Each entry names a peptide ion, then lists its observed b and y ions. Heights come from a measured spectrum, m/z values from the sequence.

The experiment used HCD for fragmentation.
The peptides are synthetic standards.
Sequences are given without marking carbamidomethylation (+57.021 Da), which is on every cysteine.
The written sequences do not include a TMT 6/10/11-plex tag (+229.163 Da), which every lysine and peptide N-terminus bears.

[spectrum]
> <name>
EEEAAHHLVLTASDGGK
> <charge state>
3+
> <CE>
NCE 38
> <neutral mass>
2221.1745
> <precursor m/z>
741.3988
359.213 <40> [b1]
376.276 <140> [y1]
433.297 <60> [y2]
448.719 <260> [b6^2+]
488.255 <40> [b2]
490.319 <430> [y3]
517.249 <999> [b7^2+]
573.791 <539> [b8^2+]
605.346 <120> [y4]
617.298 <70> [b3]
623.325 <300> [b9^2+]
663.883 <20> [y11^2+]
679.867 <60> [b10^2+]
688.335 <160> [b4]
692.378 <220> [y5]
730.391 <20> [b11^2+]
759.372 <500> [b5]
763.415 <200> [y6]
765.909 <20> [b12^2+]
864.462 <290> [y7]
895.450 <30> [b15^2+]
896.431 <619> [b6]
977.547 <240> [y8]
1076.615 <180> [y9]
1189.699 <60> [y10]

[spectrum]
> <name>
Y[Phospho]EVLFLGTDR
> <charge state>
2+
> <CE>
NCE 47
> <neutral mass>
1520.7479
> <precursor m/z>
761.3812
175.119 <999> [y1]
290.146 <110> [y2]
391.194 <40> [y3]
448.215 <150> [y4]
473.200 <300> [b1]
561.299 <90> [y5]
602.242 <699> [b2]
701.311 <589> [b3]
708.367 <80> [y6]
814.395 <290> [b4]
821.452 <50> [y7]
920.520 <40> [y8]
961.463 <40> [b5]
1049.563 <20> [y9]

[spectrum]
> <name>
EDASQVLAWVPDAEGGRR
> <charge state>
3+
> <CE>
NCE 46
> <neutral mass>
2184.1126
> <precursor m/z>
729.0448
175.119 <360> [y1]
223.135 <50> [y4^2+]
323.175 <150> [y6^2+]
331.220 <60> [y2]
359.213 <90> [b1]
380.688 <40> [y7^2+]
429.215 <80> [y8^2+]
445.263 <60> [y4]
474.240 <320> [b2]
545.277 <280> [b3]
632.309 <300> [b4]
645.343 <90> [y6]
760.367 <999> [y7]
857.422 <60> [y8]
859.436 <460> [b6]
972.520 <160> [b7]
1043.557 <80> [b8]

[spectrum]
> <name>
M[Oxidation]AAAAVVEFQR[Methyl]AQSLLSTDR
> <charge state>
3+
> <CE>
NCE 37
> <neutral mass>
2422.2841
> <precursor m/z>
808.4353
175.119 <999> [y1]
290.146 <40> [y2]
377.206 <110> [b1]
391.194 <30> [y3]
448.243 <30> [b2]
478.226 <70> [y4]
519.280 <50> [b3]
580.823 <130> [y10^2+]
590.317 <40> [b4]
591.310 <60> [y5]
661.354 <120> [b5]
717.392 <40> [b11^2+]
718.386 <989> [y12^2+]
752.911 <30> [b12^2+]
760.422 <120> [b6]
791.426 <110> [y7]
832.442 <140> [y14^2+]
859.491 <30> [b7]
916.998 <150> [b15^2+]
917.495 <100> [y16^2+]
919.484 <70> [y8]
953.013 <80> [y17^2+]
973.540 <90> [b16^2+]
988.534 <190> [b8]
990.521 <130> [y9]
1024.050 <230> [y19^2+]
1135.602 <110> [b9]
1433.777 <30> [b11]

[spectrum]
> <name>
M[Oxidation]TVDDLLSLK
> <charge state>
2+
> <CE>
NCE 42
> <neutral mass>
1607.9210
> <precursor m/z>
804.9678
376.276 <999> [y1]
377.206 <150> [b1]
478.253 <60> [b2]
489.360 <380> [y2]
576.392 <609> [y3]
689.476 <200> [y4]
692.349 <20> [b4]
802.560 <230> [y5]
807.376 <90> [b5]
917.587 <140> [y6]
920.460 <30> [b6]
1032.614 <70> [y7]
1131.682 <180> [y8]
1232.730 <50> [y9]

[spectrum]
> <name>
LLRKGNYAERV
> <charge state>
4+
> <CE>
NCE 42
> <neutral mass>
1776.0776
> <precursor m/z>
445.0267
118.086 <170> [y1]
274.187 <619> [y2]
342.911 <110> [b5^3+]
343.254 <130> [b1]
380.925 <659> [b6^3+]
403.230 <629> [y3]
435.280 <370> [b7^3+]
458.959 <300> [b8^3+]
474.267 <999> [y4]
501.973 <739> [b9^3+]
513.863 <160> [b5^2+]
570.885 <410> [b6^2+]
612.439 <410> [b3]
637.330 <450> [y5]
652.416 <240> [b7^2+]
687.935 <80> [b8^2+]
751.373 <170> [y6]
808.395 <320> [y7]

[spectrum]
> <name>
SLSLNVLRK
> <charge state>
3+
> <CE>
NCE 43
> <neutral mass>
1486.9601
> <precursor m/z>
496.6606
266.692 <40> [y2^2+]
317.202 <380> [b1]
323.234 <60> [y3^2+]
372.768 <60> [y4^2+]
376.276 <889> [y1]
429.790 <40> [y5^2+]
430.286 <420> [b2]
486.332 <70> [y6^2+]
517.318 <999> [b3]
529.848 <160> [y7^2+]
532.377 <40> [y2]
556.853 <100> [b8^2+]
586.390 <150> [y8^2+]
630.402 <589> [b4]
645.461 <40> [y3]
744.445 <699> [b5]
843.514 <150> [b6]
858.572 <50> [y5]
956.598 <60> [b7]
971.656 <30> [y6]
1058.688 <50> [y7]